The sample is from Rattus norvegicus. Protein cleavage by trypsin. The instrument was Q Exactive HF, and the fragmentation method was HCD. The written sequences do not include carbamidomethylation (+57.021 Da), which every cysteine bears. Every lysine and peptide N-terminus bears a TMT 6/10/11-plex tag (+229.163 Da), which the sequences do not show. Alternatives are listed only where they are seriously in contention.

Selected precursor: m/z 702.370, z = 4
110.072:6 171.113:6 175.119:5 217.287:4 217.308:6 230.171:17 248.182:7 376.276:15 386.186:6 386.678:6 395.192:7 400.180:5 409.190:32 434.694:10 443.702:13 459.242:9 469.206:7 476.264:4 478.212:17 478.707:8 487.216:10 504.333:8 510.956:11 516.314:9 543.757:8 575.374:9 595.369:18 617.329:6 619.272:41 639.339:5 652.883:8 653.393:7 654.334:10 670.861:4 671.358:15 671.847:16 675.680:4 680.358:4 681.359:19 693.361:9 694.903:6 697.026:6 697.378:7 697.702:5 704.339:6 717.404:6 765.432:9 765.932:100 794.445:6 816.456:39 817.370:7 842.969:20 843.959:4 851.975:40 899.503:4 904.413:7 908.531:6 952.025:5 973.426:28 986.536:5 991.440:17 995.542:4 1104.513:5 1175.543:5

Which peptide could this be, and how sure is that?
1. NDCPTSSLATPEDKEQAQK (99%)

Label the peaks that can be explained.
376.276	y1
504.333	y2
575.374	y3
595.369	y6 2+
652.883	y7 2+
717.404	y8 2+
765.932	y9 2+
510.956	y9 3+
816.456	y10 2+
851.975	y11 2+
908.531	y12 2+
952.025	y13 2+
995.542	y14 2+
459.242	b2
619.272	b3
817.370	b5
904.413	b6
991.440	b7
1104.513	b8
1175.543	b9
842.969	y11-H2O 2+
899.503	y12-H2O 2+
986.536	y14-H2O 2+
973.426	b7-H2O
230.171	intact tag

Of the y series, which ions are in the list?
y1, y2, y3, y6, y7, y8, y9, y10, y11, y12, y13 and y14.

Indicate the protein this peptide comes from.
Prolactin (Prl, P01237), residues 83 to 101 (shared; other genes: 1).